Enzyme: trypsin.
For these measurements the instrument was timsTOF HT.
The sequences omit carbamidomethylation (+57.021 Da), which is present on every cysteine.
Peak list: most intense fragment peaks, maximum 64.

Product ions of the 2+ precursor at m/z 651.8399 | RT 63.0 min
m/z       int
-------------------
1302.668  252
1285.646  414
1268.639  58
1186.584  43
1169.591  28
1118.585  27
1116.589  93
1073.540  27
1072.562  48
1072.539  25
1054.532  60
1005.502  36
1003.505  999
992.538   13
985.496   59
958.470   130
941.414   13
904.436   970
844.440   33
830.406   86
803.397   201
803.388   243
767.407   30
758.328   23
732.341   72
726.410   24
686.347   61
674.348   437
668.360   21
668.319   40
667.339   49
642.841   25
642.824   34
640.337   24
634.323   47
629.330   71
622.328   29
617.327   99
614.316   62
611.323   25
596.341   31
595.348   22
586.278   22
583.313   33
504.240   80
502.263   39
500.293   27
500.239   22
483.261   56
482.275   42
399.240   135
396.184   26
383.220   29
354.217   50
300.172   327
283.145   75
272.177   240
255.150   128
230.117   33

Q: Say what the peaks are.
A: 272.177 a2; 300.172 b2; 399.240 b3; 482.275 b4-H2O; 500.293 b4; 502.263 y10^2+; 504.240 y5; 611.323 b5-H2O; 617.327 y6; 629.330 b5; 642.841 parent-H2O^2+; 674.348 y7; 686.347 b6; 803.388 y8; 904.436 y9; 985.496 y10-H2O; 1003.505 y10; 1116.589 y11; 1302.668 parent

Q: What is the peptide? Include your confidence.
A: WLVTEGLNAGDK
Confidence in the match: 0.99

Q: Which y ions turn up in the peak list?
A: y5, y6, y7, y8, y9, y10 and y11.